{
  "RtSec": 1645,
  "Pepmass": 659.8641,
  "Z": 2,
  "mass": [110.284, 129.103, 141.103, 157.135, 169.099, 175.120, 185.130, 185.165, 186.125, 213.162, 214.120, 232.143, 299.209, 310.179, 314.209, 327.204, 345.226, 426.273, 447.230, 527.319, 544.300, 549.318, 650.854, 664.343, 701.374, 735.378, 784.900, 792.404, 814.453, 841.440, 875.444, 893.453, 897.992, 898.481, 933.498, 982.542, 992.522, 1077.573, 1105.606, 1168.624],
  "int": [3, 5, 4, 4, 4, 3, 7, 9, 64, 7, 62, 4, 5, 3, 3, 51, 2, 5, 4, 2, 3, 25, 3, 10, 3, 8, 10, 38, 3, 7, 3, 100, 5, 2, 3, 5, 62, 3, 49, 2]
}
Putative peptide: NVLVTGADGFIGR
Assignment confidence: confident, 99%
Modified residues: none
Calculated monoisotopic mass: 1317.7041 Da
Backbone bonds with an ion: 10 of 12
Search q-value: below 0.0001
Source protein: NAD dependent epimerase/dehydratase family (DEACI_2086, A0A8S0WI76)
Protein's organism: Acididesulfobacillus acetoxydans
Observed mass: 1317.714 Da
Order not shown by the fragments: N1-V2, G9-F10
Annotated peaks: {"175.120": "y1", "185.165": "internal VL-28", "186.125": "a2", "213.162": "internal VL", "214.120": "b2", "232.143": "y2", "299.209": "a3", "310.179": "b3-17", "314.209": "internal LVT", "327.204": "b3", "345.226": "y3", "426.273": "b4", "447.230": "y9(2+)", "527.319": "b5", "544.300": "y11-18(2+)", "549.318": "y5", "650.854": "prec-18(2+)", "664.343": "y6", "735.378": "y7", "792.404": "y8", "875.444": "y9-18", "893.453": "y9", "992.522": "y10", "1105.606": "y11"}

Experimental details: This one is from Acididesulfobacillus acetoxydans. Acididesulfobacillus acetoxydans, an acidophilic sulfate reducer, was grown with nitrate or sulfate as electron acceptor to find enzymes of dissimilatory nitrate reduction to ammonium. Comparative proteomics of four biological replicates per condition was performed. Conditions of this sample: strain: DSM 29876; material: cells; medium: anoxic basal medium with glycerol and yeast extract; time: mid-exponential phase; treatment: nitrate as electron acceptor (20 mM nitrate). The digesting enzyme was trypsin. The instrument in this experiment was Orbitrap Exploris 480; ions were fragmented by HCD.